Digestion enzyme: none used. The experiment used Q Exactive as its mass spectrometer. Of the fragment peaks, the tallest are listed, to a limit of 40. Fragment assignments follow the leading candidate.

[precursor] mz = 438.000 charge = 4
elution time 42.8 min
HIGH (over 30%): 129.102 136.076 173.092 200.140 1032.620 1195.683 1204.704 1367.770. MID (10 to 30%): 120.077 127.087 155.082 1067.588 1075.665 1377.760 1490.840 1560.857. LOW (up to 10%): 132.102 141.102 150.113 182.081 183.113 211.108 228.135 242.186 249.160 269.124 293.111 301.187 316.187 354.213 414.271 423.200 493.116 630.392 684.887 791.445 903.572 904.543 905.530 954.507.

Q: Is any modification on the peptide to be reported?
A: None to report.

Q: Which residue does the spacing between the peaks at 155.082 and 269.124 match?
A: A gap of 114.042 fits asparagine (N), residue mass 114.043.

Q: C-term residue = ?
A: G = glycine.

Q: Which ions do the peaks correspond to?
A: y11 at 1367.77; y2 at 173.09; y10 at 1204.70; int NI-CO at 200.14; immonium Y at 136.08; a2 at 127.09; b2 at 155.08; y9 at 1075.67; y3 at 301.19; b3 at 269.12; int KL at 242.19; y4 at 414.27; int NI at 228.14; int YE at 293.11

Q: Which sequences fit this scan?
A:
1. GPNIYELRTYKLKPG (99%)

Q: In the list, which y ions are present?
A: y2, y3, y4, y9, y10 and y11.

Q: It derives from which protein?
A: Protein NipSnap homolog 1 (NIPSNAP1, Q9BPW8), residues 181 to 195.